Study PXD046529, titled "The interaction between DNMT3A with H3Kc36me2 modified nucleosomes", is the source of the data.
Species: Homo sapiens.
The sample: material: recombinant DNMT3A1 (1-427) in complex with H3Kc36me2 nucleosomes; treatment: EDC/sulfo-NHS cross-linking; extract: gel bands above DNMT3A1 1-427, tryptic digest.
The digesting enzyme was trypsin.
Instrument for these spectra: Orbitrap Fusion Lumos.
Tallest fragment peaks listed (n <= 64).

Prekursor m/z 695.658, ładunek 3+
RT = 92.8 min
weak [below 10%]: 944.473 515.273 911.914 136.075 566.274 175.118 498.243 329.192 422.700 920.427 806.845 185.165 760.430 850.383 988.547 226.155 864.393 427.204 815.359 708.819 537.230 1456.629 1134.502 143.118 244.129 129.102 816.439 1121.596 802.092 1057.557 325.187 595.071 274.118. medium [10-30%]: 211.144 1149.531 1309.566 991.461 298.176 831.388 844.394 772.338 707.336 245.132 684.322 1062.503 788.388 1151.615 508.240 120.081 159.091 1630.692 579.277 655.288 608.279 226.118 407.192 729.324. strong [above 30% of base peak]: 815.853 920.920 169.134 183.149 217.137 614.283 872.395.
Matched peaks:
- y2, 244.129
- y3, 407.192
- y4, 508.240
- y5, 579.277
- y6, 707.336
- y7, 844.394
- y7 2+, 422.700
- y8, 991.461
- y9, 1062.503
- y10, 1149.531
- y11, 1309.566
- y11 2+, 655.288
- y12, 1456.629
- y13 2+, 772.338
- y14, 1630.692
- y14 2+, 815.853
- y15 2+, 872.395
- y16 2+, 920.920
- y16 3+, 614.283
- b2, 245.132
- y1-H2O, 129.102
- y2-H2O, 226.118
- y14-H2O 2+, 806.845
- y16-H2O 2+, 911.914
- a2, 217.137
- internal PL-CO, 183.149
- internal PL, 211.144
- internal PLS, 298.176
- imm(F), 120.081
- imm(Y), 136.075
Possible sequences:
#1 LMPLSSFC[+57.0215]SAFHQATYN[-17.0265]K	likely